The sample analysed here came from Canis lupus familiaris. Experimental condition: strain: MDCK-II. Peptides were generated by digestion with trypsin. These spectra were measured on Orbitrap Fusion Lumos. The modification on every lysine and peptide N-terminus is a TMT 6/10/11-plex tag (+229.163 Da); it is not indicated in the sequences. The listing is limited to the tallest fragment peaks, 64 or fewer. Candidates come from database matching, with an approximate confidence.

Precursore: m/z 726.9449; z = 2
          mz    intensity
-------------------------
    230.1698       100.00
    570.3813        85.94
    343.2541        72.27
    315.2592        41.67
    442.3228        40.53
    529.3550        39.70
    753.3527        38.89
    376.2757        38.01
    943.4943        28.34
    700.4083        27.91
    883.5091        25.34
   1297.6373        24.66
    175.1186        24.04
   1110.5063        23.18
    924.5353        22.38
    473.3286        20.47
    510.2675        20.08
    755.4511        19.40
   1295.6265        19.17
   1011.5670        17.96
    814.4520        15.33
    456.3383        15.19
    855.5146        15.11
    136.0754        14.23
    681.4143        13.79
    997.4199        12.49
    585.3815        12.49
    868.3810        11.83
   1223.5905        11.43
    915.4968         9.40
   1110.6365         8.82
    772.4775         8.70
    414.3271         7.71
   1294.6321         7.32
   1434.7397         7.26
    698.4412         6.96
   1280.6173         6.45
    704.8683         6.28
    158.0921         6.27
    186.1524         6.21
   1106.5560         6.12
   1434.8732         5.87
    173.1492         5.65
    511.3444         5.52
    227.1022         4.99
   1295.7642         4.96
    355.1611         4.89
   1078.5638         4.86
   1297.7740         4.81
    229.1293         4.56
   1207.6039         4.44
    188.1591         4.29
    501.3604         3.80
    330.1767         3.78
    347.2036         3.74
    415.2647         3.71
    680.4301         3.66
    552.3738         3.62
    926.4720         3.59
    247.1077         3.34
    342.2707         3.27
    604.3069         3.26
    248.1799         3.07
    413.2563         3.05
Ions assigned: 230.1698 [cleaved tag]; 570.3813 [y3]; 343.2541 [b1]; 315.2592 [a1]; 442.3228 [b2]; 529.3550 [b3]; 376.2757 [y1]; 883.5091 [b6]; 924.5353 [y6]; 473.3286 [y2]; 755.4511 [b5]; 1011.5670 [y7]; 855.5146 [a6]; 681.4143 [y4-NH3]; 1110.6365 [y8]; 414.3271 [a2]; 698.4412 [y4]; 511.3444 [b3-H2O]; 227.1022 [internal PE]; 355.1611 [internal PEQ]; 501.3604 [a3]; 680.4301 [y4-H2O]; 552.3738 [y3-H2O]
Rank 1: LVSPEQPPK (confidence 99%)
Chemical formula: C61[13C]8H115N13[15N]2O18 | Calculated mass: 1451.8754 Da | Bonds covered: 7 of 8 | Source protein: Protein 4.1 (EPB41L2, A0A8C0Q4T3) | Species: Canis lupus | Residues the ladder does not order: P4-E5